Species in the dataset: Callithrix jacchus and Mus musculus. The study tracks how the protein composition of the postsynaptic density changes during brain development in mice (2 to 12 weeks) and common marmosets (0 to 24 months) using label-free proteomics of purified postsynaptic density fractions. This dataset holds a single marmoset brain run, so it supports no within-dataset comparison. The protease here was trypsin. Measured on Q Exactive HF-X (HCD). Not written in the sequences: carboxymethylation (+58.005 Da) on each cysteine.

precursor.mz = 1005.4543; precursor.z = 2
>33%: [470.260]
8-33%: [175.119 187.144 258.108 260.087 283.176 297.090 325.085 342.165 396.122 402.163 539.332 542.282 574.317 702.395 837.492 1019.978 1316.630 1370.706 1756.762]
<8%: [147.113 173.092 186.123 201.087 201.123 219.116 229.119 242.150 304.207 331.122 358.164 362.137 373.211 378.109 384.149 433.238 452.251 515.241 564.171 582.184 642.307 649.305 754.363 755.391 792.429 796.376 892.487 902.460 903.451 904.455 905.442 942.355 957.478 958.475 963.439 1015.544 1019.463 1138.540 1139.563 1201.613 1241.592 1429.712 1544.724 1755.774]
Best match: CYAADLNGELFLGDPPEK - 0.90
Elemental formula: C89H132N20O31S
Monoisotopic mass: 2008.9088 Da
Error: -7.3 ppm
Bonds covered: 11 of 17
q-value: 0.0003
Protein: Brevican core protein (BCAN, U3DP31)
Taxon: Callithrix jacchus
Neutral mass: 2008.894 Da
Order taken from the database: C1-Y2, A4-D5, L6-N7, G8-E9, G13-D14, P16-E17
Annotation: y4 470.260, a2 297.090, b2 325.085, b3 396.122, int. AAD 258.108, y6 642.307, y11 1201.613, y7 755.391, y4-H2O 452.251, b5 582.184, y8 902.460, y3 373.211, y1 147.113, y9 1015.544, b3-H2O 378.109, b5-H2O 564.171